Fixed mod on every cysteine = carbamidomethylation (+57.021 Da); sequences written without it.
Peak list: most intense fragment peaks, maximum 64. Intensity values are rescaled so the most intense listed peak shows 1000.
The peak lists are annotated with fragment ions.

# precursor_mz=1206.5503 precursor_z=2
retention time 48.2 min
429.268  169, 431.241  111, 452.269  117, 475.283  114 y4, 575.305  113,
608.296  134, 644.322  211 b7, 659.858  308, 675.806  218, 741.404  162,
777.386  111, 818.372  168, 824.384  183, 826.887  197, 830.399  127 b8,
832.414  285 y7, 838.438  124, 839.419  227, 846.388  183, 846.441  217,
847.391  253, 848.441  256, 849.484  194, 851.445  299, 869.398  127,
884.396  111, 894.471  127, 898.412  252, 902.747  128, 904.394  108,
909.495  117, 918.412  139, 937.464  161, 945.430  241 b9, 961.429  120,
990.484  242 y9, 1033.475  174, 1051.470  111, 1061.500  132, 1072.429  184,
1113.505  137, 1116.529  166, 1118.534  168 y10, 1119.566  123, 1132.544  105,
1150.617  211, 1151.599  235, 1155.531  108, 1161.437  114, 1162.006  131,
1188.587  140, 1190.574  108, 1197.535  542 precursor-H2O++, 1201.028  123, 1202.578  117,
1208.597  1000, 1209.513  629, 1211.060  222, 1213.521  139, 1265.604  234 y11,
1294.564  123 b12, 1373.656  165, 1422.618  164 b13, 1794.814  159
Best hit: IVAASSDWDSDFQSADQNLSQK
Reliability: 90%
Molecular formula: C102H154N28O40
Monoisotopic mass: 2411.0877 Da
Explained intensity: 20%
Bonds covered: 8 of 21
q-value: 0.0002
Order taken from the database: I1-D7, S10-D11, S14-A15, D16-N18, L19-K22

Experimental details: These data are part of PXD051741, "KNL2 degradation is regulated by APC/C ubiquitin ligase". The sample was taken from Arabidopsis thaliana. Sample conditions: extract: IgG bead affinity purification, in-gel tryptic digest. The protease here was trypsin. Instrument = maXis.